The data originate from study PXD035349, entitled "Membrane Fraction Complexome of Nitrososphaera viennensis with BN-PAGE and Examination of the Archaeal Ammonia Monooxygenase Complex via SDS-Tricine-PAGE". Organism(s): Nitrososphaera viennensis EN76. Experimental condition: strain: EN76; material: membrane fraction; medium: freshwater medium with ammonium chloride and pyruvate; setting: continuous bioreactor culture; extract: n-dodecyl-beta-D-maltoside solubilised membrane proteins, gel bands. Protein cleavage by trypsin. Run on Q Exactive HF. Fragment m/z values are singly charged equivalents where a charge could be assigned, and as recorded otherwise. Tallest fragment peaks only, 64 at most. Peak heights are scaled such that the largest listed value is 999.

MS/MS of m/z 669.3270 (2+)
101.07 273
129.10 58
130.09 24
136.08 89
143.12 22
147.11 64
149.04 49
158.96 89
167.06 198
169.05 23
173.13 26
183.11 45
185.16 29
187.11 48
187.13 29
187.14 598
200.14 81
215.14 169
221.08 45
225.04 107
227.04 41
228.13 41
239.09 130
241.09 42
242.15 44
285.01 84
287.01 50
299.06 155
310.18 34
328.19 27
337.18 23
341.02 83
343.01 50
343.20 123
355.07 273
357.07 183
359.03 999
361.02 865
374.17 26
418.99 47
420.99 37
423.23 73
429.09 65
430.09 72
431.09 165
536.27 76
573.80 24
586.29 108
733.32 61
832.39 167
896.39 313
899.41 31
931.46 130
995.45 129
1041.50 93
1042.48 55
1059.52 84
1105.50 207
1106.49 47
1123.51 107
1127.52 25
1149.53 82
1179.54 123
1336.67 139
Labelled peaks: 147.11: y1, 423.23: y3, 586.29: y4, 733.32: y5, 896.39: y6, 995.45: y7, 1123.51: y8, 215.14: b2, 343.20: b3, 129.10: y1-H2O, 130.09: y1-NH3, 832.39: y6-CH4SO, 931.46: y7-CH4SO, 1059.52: y8-CH4SO, 1106.49: y8-NH3, 187.14: a2, 101.07: immonium Q, 136.08: immonium Y
Hits:
1. TLQVYM[Oxidation]YM[Dioxidation]IK - fairly high
Mods: oxidation on M6 and dioxidation on M8
Molecular formula: C60H96N12O18S2
Theoretical neutral mass: 1336.6407 Da
Precursor error: -0.9 ppm
Explained intensity: 34%
Cleavages seen: 7 of 9
Residues the ladder does not order: T1-L2, M8-I9